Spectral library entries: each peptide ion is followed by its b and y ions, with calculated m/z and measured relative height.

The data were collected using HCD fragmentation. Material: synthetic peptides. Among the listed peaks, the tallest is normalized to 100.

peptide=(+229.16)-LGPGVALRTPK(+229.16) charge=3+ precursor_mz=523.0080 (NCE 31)
237.168 18 y2++
287.692 7 y3++
343.254 32 b1
365.742 3 y4++
376.276 18 y1
400.276 16 b2
422.284 3 y5++
457.803 3 y6++
473.328 85 y2
497.328 62 b3
507.337 2 y7++
547.848 20 b9++
554.350 21 b4
574.376 49 y3
584.374 28 y9++
596.374 2 b10++
612.885 100 y10++
653.418 38 b5
724.456 52 b6
837.540 15 b7
914.598 2 y6

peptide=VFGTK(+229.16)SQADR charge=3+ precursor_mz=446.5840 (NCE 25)
175.119 6 y1
247.144 9 b2
304.166 1 b3
361.183 4 y3
467.269 7 y6++
489.242 2 y4
517.793 6 y7++
546.304 100 y8++
576.274 9 y5
619.838 36 y9++

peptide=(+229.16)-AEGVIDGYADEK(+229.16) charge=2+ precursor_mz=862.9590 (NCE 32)
301.207 26 b1
376.276 37 y1
430.250 36 b2
487.271 21 b3
505.318 85 y2
586.340 44 b4
620.345 16 y3
691.382 19 y4
699.424 20 b5
814.451 100 b6
854.446 37 y5
871.472 8 b7
911.467 95 y6
1026.494 27 y7
1034.536 11 b8
1105.573 10 b9
1139.578 24 y8
1220.600 44 b10
1295.668 16 y10
1349.642 12 b11
1424.711 10 y11

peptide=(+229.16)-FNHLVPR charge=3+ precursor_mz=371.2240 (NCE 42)
175.119 100 y1
272.172 68 y2
311.195 2 y5++
314.674 4 b3++
371.240 38 y3
377.239 68 b1
484.324 29 y4
491.282 83 b2
621.383 1 y5
628.340 7 b3

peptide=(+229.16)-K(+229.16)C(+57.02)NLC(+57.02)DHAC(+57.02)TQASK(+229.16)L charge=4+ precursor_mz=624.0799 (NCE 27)
132.102 2 y1
294.218 2 b1++
388.247 4 y5++
431.254 2 b3++
438.771 4 y6++
453.901 15 y10+++
462.906 38 b7+++
486.585 38 b8+++
487.797 2 b4++
489.360 19 y2
518.787 7 y7++
539.928 82 b9+++
554.305 5 y8++
573.611 37 b10+++
576.392 77 y3
616.297 100 b11+++
622.835 7 y9++
625.325 41 b6++
639.976 76 b12+++
647.429 88 y4
668.987 8 b13+++
680.348 3 y10++
693.855 44 b7++
729.373 21 b8++
775.488 23 y5
809.389 9 b9++
859.912 5 b10++
876.535 24 y6
1036.566 13 y7
1107.603 3 y8

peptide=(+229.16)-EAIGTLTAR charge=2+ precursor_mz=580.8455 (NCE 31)
175.119 100 y1
246.156 11 y2
347.204 7 y3
359.213 62 b1
430.250 59 b2
460.288 6 y4
543.334 53 b3
561.336 7 y5
600.355 35 b4
618.357 52 y6
701.403 88 b5
731.441 31 y7
802.478 75 y8
814.487 53 b6
915.535 40 b7
986.572 24 b8

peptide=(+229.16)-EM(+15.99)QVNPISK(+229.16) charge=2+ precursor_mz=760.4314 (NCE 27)
359.213 56 b1
376.276 57 y1
463.308 76 y2
506.248 18 b2
576.392 6 y3
581.329 4 y8++
634.307 21 b3
673.445 100 y4
733.375 38 b4
787.488 55 y5
847.418 39 b5
886.556 14 y6
1014.615 6 y7
1057.555 12 b7
1144.587 6 b8
1161.650 4 y8

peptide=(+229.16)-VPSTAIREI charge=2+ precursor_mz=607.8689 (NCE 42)
132.102 3 y1
329.239 90 b1
417.246 9 y3
477.800 11 b7++
513.323 6 b3
530.330 4 y4
542.322 3 b8++
601.367 5 y5
614.371 19 b4
685.408 38 b5
702.414 5 y6
789.446 11 y7
798.492 8 b6
886.499 100 y8

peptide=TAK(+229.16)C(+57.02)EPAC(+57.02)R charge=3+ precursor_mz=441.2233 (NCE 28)
173.092 14 b2
175.119 5 y1
252.123 17 y4++
265.679 6 b3++
335.150 2 y2
345.694 6 b4++
396.660 3 y6++
406.187 5 y3
410.215 13 b5++
503.239 100 y4
530.350 25 b3
575.289 44 y7++
610.807 7 y8++
632.282 10 y5
690.381 2 b4
792.313 8 y6
819.423 4 b5

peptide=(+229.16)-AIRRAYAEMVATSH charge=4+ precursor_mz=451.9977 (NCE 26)
156.077 100 y1
243.109 14 y2
257.635 2 y5++
344.156 7 y3
344.549 3 b7+++
387.563 40 b8+++
415.194 27 y4
431.243 36 b9+++
464.266 27 b10+++
487.945 26 b11+++
514.262 10 y5
521.627 22 b12+++
550.638 23 b13+++
580.841 25 b8++
645.302 3 y6
646.361 25 b9++
695.895 12 b10++
731.414 24 b11++
781.937 9 b12++

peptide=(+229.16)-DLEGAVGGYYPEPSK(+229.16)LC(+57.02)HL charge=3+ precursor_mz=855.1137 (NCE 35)
269.161 39 y2
345.197 26 b1
429.191 14 y3
450.270 3 y5++
458.281 16 b2
493.786 3 y6++
542.313 62 y7++
587.324 28 b3
606.834 3 y8++
644.345 38 b4
655.360 29 y9++
715.382 100 b5
736.892 7 y10++
814.451 41 b6
871.472 22 b7
899.533 6 y5
928.494 94 b8
986.565 6 y6
1011.533 2 b15++
1068.075 1 b16++
1083.618 46 y7
1091.557 46 b9
1148.090 2 b17++
1212.661 6 y8
1254.620 16 b10
1309.714 38 y9
1472.777 2 y10
1480.716 2 b12

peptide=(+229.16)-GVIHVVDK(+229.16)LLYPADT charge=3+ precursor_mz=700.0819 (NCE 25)
120.066 1 y1
235.092 4 y2
318.705 12 b4++
368.239 11 b5++
403.182 90 y4
417.774 5 b6++
475.287 4 b7++
499.344 3 b3
566.246 32 y5
636.403 3 b4
653.916 8 b8++
710.458 15 b9++
767.000 60 b10++
834.540 4 b6
848.532 100 b11++
932.577 2 b13++
990.090 1 b14++
1264.699 2 y9
1363.767 1 y10

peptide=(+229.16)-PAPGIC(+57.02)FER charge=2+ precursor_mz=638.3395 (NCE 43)
175.119 100 y1
304.162 9 y2
327.223 5 b1
398.260 74 b2
451.230 12 y3
495.313 2 b3
552.334 62 b4
611.261 10 y4
665.418 39 b5
724.345 3 y5
781.366 6 y6
825.449 14 b6
878.419 38 y7
949.456 10 y8
972.517 3 b7